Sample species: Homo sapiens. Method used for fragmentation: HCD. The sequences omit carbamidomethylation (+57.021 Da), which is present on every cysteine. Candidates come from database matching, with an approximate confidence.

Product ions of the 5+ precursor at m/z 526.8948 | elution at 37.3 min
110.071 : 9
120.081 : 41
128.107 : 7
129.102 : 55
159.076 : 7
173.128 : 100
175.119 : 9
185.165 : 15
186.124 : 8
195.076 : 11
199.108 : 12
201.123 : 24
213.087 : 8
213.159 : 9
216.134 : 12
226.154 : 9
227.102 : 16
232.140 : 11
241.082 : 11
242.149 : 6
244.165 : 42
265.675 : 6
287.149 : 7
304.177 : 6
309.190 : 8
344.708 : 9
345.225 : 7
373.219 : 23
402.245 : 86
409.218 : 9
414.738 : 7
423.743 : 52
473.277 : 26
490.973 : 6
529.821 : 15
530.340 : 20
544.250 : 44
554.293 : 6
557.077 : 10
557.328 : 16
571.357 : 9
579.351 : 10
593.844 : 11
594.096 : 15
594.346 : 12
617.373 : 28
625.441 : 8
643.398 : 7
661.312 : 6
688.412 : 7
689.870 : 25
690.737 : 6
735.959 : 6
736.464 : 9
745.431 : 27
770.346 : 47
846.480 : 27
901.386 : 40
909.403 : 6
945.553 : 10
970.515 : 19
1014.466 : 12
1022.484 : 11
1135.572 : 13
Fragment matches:
120.08 immonium F
159.08 int TG
173.13 int VT-CO
175.12 y1
185.17 int VI-CO
186.12 int GK
199.11 int PE-CO
201.12 int VT
213.16 int VI
216.13 int SK
227.10 int PE
232.14 y2
241.08 b2-H2O
242.15 int LQ
265.68 y5++
304.18 int FR
309.19 y6++
344.71 y7++
345.23 y3
373.22 y8++
402.25 y4
414.74 y9-H2O++
423.74 y9++
473.28 y10++
490.97 y15+++
529.82 y11++
530.34 y5
544.25 b4-H2O
571.36 y17+++
579.35 y12++
617.37 y6
643.40 y13++
688.41 y7
735.96 y15++
736.46 y15++ isotope
745.43 y8
770.35 b6-H2O
846.48 y9
901.39 b7-H2O
945.55 y10
1014.47 b8-H2O
Suggested sequence: EEFRPEMLQGKKVIVTGASKGIGR
Conf.: high
Mods: none | Molecular formula: C115H196N34O34S | Theoretical neutral mass: 2629.4374 Da | Precursor mass error: +0.1 ppm | Bond coverage: 15 of 23 | Source protein: 11-beta-hydroxysteroid dehydrogenase 1 (HSD11B1, P28845) | Taxon: Homo sapiens | Measured neutral mass: 2629.438 Da